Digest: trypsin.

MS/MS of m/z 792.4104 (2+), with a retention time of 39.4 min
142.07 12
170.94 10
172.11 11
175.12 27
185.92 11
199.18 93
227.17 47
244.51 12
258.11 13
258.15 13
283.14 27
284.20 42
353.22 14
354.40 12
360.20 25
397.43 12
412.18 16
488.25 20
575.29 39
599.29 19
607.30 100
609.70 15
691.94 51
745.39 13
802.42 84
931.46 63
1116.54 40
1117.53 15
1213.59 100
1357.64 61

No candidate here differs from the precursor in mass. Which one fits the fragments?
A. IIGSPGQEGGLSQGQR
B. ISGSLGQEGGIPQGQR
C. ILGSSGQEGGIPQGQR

Answer: A
Totals of matched b and y ions: 13 for A, 4 for B and 8 for C.

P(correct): 99%
Peak identities: y12 1213.59, y12 2+ 607.30, a2 199.18, y8 802.42, y9 931.46, y14 1357.64, b2 227.17, b3 284.20, y11 1116.54, y5 575.29, y1 175.12, int(PGQ) 283.14, y3 360.20, y4 488.25, int(PGQE) 412.18, b4-H2O 353.22, y7 745.39, int(IGS) 258.15, int(QE) 258.11